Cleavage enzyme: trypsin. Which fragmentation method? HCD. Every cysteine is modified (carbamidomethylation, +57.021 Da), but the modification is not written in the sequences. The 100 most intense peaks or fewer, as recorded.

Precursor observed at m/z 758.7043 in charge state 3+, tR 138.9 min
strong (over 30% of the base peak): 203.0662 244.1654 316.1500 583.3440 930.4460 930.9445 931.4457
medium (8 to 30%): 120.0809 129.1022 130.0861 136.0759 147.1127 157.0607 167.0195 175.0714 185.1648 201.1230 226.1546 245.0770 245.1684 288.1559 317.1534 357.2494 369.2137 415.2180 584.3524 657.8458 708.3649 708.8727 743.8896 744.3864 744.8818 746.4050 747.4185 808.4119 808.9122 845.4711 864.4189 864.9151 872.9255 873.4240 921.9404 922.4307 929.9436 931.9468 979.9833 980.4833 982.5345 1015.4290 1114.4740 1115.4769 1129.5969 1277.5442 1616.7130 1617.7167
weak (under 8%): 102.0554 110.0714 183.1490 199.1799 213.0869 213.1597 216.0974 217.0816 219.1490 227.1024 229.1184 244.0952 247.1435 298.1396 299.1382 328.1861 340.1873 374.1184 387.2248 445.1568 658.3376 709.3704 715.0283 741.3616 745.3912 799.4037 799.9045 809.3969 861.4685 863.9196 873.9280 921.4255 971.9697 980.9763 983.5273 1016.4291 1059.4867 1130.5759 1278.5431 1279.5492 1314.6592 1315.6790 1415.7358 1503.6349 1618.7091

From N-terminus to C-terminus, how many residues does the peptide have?
Number of residues: 20.

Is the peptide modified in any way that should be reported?
Yes, this peptide carries deamidation on N5.

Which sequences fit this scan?
SDLVN[+0.9840]EEATGQFHVYPELPK
Confidence: confident

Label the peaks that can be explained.
y2+ 244.1654, b3+ 316.1500, y16++ iso1 930.9445, y16++ 930.4460, y5+ 583.3440, y16++ iso2 931.4457, b2+ 203.0662, y1+ 147.1127, y17++ iso1 980.4833, y6+ 746.4050, y1-H2O+ 129.1022, y14++ 808.4119, b3+ iso1 317.1534, y13++ iso1 744.3864, y14++ iso1 808.9122, y13++ 743.8896, y15++ 872.9255, y15++ iso1 873.4240, y12++ iso1 708.8727, immonium Y 136.0759, int LV-CO 185.1648, immonium F 120.0809, y2-H2O+ 226.1546, a3+ 288.1559, y3+ 357.2494, y2+ iso1 245.1684, y8+ 982.5345, y13++ iso2 744.8818, y17++ 979.9833, y11++ 657.8458, y16++ iso3 931.9468, y5+ iso1 584.3524, y12++ 708.3649, b4+ 415.2180, y9+ 1129.5969, y7+ 845.4711, a2+ 175.0714, int N[+0.9840]E 245.0770, y16-NH3++ 921.9404, int DL-CO 201.1230, y15-NH3++ 864.4189, y1-NH3+ 130.0861, y15-NH3++ iso1 864.9151, y17++ iso2 980.9763, int N[+0.9840]EE 374.1184, y11+ 1314.6592, y14-H2O++ 799.4037, int N[+0.9840]EEA 445.1568, immonium H 110.0714, y16-H2O++ 921.4255, int PE 227.1024, int DL 229.1184, int DLV 328.1861, immonium E 102.0554, int LV 213.1597, y15-H2O++ 863.9196, y12++ iso2 709.3704, int N[+0.9840]E-CO 217.0816, y14-H2O++ iso1 799.9045, b3-H2O+ 298.1396, y15++ iso2 873.9280, a4+ 387.2248, int PEL 340.1873, y12+ 1415.7358

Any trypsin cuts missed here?
Zero missed sites.

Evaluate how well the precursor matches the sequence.
theoretical_mz=758.7023; error=+2.6 ppm.